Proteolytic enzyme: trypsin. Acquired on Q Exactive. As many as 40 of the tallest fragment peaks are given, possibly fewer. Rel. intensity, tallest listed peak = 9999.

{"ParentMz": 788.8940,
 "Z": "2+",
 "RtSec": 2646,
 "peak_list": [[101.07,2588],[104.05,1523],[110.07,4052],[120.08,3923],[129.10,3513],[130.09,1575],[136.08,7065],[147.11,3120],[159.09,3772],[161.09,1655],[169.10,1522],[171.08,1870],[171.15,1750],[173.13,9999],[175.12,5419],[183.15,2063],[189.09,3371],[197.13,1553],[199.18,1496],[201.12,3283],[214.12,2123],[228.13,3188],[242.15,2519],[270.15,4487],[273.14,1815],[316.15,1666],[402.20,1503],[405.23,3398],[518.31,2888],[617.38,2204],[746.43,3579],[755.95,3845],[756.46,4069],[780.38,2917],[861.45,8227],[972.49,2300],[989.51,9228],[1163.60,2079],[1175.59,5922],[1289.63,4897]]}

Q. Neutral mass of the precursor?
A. 1575.773 Da, calculated as (m/z − 1.00728) × 2.

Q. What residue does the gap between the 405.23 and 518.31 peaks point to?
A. The residue matching the gap of 113.08 is leucine or isoleucine (L/I), residue mass 113.08.

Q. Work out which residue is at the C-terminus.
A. Residue: arginine (R).

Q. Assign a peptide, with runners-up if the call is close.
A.
* STVNWQDEVLMVR (confidence 99%)

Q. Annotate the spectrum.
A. imm(Q) 101.07 | imm(M) 104.05 | imm(W) 159.09 | a2 161.09 | b2-H2O 171.08 | internal-TV-CO 173.13 | y1 175.12 | b2 189.09 | internal-TV 201.12 | internal-VN 214.12 | b3-H2O 270.15 | b4 402.20 | y3 405.23 | y4 518.31 | y5 617.38 | y6 746.43 | p-NH3++ 780.38 | y7 861.45 | y8-NH3 972.49 | y8 989.51 | y9 1175.59 | y10 1289.63

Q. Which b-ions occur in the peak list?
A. b2 and b4.